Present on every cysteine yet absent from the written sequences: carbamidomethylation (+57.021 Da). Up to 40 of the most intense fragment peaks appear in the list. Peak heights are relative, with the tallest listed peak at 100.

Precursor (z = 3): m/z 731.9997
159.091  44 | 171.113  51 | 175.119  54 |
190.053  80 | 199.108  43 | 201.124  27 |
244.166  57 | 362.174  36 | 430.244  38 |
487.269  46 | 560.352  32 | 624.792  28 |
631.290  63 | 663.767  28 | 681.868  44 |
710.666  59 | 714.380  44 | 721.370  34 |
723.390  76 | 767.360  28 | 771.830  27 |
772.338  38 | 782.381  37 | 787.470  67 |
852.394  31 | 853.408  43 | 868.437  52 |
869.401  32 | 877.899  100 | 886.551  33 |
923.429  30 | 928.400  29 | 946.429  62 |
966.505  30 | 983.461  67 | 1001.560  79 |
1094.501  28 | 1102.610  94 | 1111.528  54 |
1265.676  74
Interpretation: [+42.0106]-M[+15.9949]IHGFQSSHQDFSFGPWK
Confidence: 99%
Modifications: acetylation on the N-terminus and oxidation on M1
Molecular formula: C101H136N26O28S
Bonds covered: 11 of 17
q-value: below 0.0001
Taxon: Mus musculus
Precursor neutral mass: 2192.977 Da
Peaks accounted for: immonium W at 159.091, b1+ at 190.053, y3+ at 430.244, y4+ at 487.269, y10++ at 624.792, y16+++ at 631.290, parent-CH4SO+++ at 710.666, y6+ at 721.370, b13-H2O++ at 771.830, b6+ at 772.338, y7+ at 868.437, y15++ at 877.899, b8-H2O+ at 928.400, y16++ at 946.429, y8+ at 983.461, y9-NH3+ at 1094.501, y9+ at 1111.528

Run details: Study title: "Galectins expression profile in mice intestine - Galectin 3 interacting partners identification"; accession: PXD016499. The material is from Mus musculus. Sample conditions: strain: C57BL/6; material: jejunum enterocytes. Proteins were digested with trypsin. Dissociation method: HCD.